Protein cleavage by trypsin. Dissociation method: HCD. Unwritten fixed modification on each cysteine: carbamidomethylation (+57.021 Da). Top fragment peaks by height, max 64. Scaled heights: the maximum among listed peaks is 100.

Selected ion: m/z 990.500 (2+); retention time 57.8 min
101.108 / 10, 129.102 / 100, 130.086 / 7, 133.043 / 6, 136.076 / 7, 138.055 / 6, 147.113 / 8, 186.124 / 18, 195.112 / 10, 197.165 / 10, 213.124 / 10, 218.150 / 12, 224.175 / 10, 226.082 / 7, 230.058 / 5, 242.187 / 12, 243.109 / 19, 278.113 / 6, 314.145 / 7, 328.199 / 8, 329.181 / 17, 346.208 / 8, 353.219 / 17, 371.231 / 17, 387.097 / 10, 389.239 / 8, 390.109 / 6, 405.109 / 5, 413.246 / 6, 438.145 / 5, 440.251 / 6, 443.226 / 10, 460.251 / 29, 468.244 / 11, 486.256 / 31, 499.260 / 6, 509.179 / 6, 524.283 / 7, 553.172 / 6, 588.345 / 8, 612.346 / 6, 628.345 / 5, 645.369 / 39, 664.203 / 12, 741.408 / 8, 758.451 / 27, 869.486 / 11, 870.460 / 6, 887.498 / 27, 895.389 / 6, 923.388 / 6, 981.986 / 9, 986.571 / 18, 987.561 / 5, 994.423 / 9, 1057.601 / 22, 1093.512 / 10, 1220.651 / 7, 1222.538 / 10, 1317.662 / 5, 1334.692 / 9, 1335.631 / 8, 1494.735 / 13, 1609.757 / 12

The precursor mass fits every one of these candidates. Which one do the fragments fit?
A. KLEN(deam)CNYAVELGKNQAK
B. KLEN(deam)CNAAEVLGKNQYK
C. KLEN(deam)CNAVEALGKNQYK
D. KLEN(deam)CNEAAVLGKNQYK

Pick A, KLEN(deam)CNYAVELGKNQAK. Tally of matched b and y ions: 22 for A, 8 for B, 8 for C and 8 for D.

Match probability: 0.99
Fragment ions:
101.108: a1
129.102: y1-H2O
130.086: y1-NH3
133.043: C(cam) immonium
136.076: Y immonium
147.113: y1
186.124: internal GK
218.150: y2
224.175: b2-H2O
242.187: b2
243.109: internal NQ
278.113: internal NY
314.145: internal NQA
328.199: y3-H2O
329.181: y3-NH3
346.208: y3
353.219: b3-H2O
371.231: b3
387.097: internal EN(deam)C-H2O
390.109: internal N(deam)CN
405.109: internal EN(deam)C
438.145: internal CNY
443.226: y4-NH3
460.251: y4
468.244: b4-H2O
486.256: b4
509.179: internal CNYA
553.172: internal N(deam)CNY
588.345: y5
628.345: y6-NH3
645.369: y6
758.451: y7
869.486: y8-H2O
870.460: y8-NH3
887.498: y8
923.388: b7
981.986: prec-NH3 2+
986.571: y9
994.423: b8
1057.601: y10
1093.512: b9
1220.651: y11
1222.538: b10
1317.662: y12-NH3
1334.692: y12
1335.631: b11
1494.735: y13
1609.757: y14